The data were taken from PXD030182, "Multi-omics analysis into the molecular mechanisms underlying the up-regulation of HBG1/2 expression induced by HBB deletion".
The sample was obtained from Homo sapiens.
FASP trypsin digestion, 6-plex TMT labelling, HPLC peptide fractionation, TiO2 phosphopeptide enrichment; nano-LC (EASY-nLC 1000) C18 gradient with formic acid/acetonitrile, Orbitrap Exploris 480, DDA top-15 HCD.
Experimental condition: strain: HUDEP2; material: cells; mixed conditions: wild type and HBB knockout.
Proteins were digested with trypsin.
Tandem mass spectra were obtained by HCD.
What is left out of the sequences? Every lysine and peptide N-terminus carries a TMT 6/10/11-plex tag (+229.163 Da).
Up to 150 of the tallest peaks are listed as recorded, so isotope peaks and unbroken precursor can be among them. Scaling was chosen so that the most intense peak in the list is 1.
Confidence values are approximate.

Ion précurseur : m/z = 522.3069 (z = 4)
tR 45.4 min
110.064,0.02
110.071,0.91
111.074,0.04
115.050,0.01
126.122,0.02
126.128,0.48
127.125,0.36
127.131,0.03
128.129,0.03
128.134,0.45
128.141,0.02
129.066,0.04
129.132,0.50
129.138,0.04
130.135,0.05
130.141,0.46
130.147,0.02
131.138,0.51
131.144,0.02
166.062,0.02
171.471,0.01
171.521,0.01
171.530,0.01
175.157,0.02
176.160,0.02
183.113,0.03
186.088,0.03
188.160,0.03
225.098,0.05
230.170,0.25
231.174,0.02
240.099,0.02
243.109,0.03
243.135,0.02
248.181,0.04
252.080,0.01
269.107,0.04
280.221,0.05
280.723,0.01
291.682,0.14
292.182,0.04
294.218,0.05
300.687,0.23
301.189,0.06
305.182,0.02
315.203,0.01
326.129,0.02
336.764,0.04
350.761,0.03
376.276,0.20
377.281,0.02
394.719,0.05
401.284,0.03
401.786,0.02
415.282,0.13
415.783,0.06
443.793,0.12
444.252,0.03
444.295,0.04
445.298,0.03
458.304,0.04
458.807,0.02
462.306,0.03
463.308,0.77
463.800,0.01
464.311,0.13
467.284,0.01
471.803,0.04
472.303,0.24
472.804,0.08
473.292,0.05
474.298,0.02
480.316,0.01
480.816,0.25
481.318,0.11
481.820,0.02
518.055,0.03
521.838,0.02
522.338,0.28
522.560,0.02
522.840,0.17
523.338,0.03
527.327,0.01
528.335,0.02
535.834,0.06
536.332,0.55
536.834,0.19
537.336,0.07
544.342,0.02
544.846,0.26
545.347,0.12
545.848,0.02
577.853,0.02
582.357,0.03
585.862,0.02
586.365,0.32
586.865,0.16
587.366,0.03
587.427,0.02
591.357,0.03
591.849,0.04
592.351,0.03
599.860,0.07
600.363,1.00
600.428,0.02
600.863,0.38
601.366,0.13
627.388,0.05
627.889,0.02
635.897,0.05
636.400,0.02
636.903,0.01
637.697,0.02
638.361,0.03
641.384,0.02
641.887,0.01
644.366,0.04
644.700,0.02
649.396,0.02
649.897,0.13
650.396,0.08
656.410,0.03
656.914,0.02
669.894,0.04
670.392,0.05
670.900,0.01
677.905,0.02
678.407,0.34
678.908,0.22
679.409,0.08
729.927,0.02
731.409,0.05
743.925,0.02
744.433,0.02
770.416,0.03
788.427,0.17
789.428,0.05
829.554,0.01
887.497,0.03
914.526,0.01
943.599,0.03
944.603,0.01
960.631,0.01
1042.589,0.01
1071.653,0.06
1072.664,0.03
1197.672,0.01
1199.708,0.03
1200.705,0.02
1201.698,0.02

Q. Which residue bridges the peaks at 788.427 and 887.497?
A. The residue matching the gap of 99.070 is valine (V), residue mass 99.068.

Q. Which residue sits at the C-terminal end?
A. Lysine [K].

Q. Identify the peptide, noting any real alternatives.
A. KLEGGQQVGMHSK (0.99)

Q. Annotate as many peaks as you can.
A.
- Imm-H, 110.07
- Imm-H M+1, 111.07
- internal GG, 115.05
- tag reporter, 126.12
- tag reporter, 126.13
- tag reporter, 127.13
- tag reporter, 127.13
- tag reporter, 128.13
- tag reporter, 128.13
- tag reporter, 128.14
- tag reporter, 129.13
- tag reporter, 129.14
- tag reporter, 130.14
- tag reporter, 130.14
- tag reporter, 130.15
- tag reporter, 131.14
- tag reporter, 131.14
- internal GQ, 186.09
- internal HS, 225.10
- tag ion, 230.17
- tag ion M+1, 231.17
- internal GGQ, 243.11
- internal LE, 243.14
- internal MH, 269.11
- y3-H2O²⁺, 291.68
- y3-H2O²⁺ M+1, 292.18
- b1²⁺, 294.22
- y3²⁺, 300.69
- y3²⁺ M+1, 301.19
- internal GMH, 326.13
- b2²⁺, 350.76
- y1, 376.28
- y1 M+1, 377.28
- y5²⁺, 394.72
- b3²⁺, 415.28
- b3²⁺ M+1, 415.78
- b4²⁺, 443.79
- y6²⁺, 444.25
- b4²⁺ M+1, 444.30
- y2-H2O, 445.30
- y2, 463.31
- y2 M+1, 464.31
- b5²⁺, 472.30
- b5²⁺ M+1, 472.80
- prec-NH3⁴⁺, 518.06
- b6-H2O²⁺, 527.33
- b6²⁺, 536.33
- b6²⁺ M+1, 536.83
- b6²⁺ M+2, 537.34
- y3-H2O, 582.36
- b1, 587.43
- b7-H2O²⁺, 591.36
- b7-NH3²⁺, 591.85
- b7-NH3²⁺ M+1, 592.35
- y3, 600.36
- y3 M+1, 601.37
- b8-NH3²⁺, 641.38
- b8-NH3²⁺ M+1, 641.89
- b8²⁺, 649.90
- b8²⁺ M+1, 650.40
- b9-NH3²⁺, 669.89
- b9-NH3²⁺ M+1, 670.39
- b9²⁺, 678.41
- b9²⁺ M+1, 678.91
- b9²⁺ M+2, 679.41
- y4, 731.41
- b10²⁺, 743.93
- b10²⁺ M+1, 744.43
- y5-H2O, 770.42
- y5, 788.43
- y5 M+1, 789.43
- b3, 829.55
- y6, 887.50
- b5, 943.60
- b5 M+1, 944.60
- b6, 1071.65
- b6 M+1, 1072.66
- b7, 1199.71
- b7 M+1, 1200.71
- b7 M+2, 1201.70

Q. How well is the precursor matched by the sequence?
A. From the calculated m/z, 522.3066, an error of +0.6 ppm follows.